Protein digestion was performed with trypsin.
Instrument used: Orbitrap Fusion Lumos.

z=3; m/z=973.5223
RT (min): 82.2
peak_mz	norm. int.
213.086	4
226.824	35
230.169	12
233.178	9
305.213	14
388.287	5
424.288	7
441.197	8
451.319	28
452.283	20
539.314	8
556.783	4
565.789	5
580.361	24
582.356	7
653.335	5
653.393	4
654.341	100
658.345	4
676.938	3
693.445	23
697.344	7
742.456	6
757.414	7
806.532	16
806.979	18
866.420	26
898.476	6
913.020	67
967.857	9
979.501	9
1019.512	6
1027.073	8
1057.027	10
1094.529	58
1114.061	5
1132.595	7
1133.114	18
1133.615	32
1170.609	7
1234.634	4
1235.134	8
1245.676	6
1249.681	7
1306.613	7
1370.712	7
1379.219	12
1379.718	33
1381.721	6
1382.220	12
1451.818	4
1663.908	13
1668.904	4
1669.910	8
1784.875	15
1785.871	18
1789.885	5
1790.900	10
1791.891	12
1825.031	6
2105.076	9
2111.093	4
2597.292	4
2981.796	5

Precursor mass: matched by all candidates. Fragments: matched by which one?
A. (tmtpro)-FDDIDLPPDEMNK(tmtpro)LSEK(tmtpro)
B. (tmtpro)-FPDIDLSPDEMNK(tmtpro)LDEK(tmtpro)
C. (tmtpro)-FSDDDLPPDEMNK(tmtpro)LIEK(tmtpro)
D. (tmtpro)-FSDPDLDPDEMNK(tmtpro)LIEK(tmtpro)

Answer D: (tmtpro)-FSDPDLDPDEMNK(tmtpro)LIEK(tmtpro).

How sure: 99%
Peak annotations: [(213.086, "internal-DP"), (305.213, "tag ion"), (424.288, "a(1)"), (441.197, "internal-DPDL"), (451.319, "y(1)"), (452.283, "b(1)"), (539.314, "b(2)"), (580.361, "y(2)"), (654.341, "b(3)"), (676.938, "y(6)(2+)"), (693.445, "y(3)"), (742.456, "y(7)(2+)"), (806.532, "y(4)"), (806.979, "y(8)(2+)"), (866.420, "b(5)"), (913.020, "y(10)(2+)"), (967.857, "parent-17(3+)"), (979.501, "b(6)"), (1019.512, "internal-PDEMNK(tmtpro)"), (1027.073, "y(12)(2+)"), (1057.027, "b(13)(2+)"), (1094.529, "b(7)"), (1133.114, "y(14)(2+)"), (1133.615, "y(14)(2+) iso1"), (1234.634, "b(16)(2+)"), (1235.134, "b(16)(2+) iso1"), (1306.613, "b(9)"), (1825.031, "y(10)")]